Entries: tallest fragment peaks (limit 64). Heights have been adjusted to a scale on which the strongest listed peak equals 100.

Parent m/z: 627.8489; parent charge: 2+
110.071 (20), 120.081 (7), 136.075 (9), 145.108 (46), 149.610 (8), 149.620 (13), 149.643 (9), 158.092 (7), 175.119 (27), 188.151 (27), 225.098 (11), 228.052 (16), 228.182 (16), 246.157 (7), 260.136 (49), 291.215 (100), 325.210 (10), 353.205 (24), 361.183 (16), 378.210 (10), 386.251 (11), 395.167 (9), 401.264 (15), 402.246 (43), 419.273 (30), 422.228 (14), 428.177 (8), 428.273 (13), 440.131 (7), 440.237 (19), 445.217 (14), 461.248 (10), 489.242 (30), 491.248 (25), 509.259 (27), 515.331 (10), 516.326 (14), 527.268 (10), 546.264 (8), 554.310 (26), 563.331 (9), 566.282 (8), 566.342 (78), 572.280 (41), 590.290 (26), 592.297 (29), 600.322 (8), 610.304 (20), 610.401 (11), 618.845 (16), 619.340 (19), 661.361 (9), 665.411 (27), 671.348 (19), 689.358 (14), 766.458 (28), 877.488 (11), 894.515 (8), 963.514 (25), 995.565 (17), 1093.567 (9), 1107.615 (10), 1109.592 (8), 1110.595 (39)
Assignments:
immonium F: 120.081
intact tag: 145.108
b1: 260.136
y1: 291.215
b2: 361.183
y2-H2O: 401.264
y2-NH3: 402.246
y2: 419.273
a3: 461.248
b3: 489.242
y3: 566.342
b4-H2O: 572.280
b4: 590.290
p-H2O++: 618.845
p-NH3++: 619.340
a5: 661.361
y4: 665.411
b5-H2O: 671.348
b5: 689.358
y5: 766.458
y6-NH3: 877.488
y6: 894.515
y7: 995.565
Top candidate: (+144.10)-DTQTVFQK(+144.10) (confidence 99%)
Calculated mass: 1253.6859 Da; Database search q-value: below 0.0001; Organism: Mus musculus; Observed mass: 1253.683 Da

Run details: Species sampled: Mus musculus. The sample: material: sperm; itraq mix: Cmtm4 knockout and wild type. Cleavage enzyme: trypsin. Acquisition was done on Q Exactive.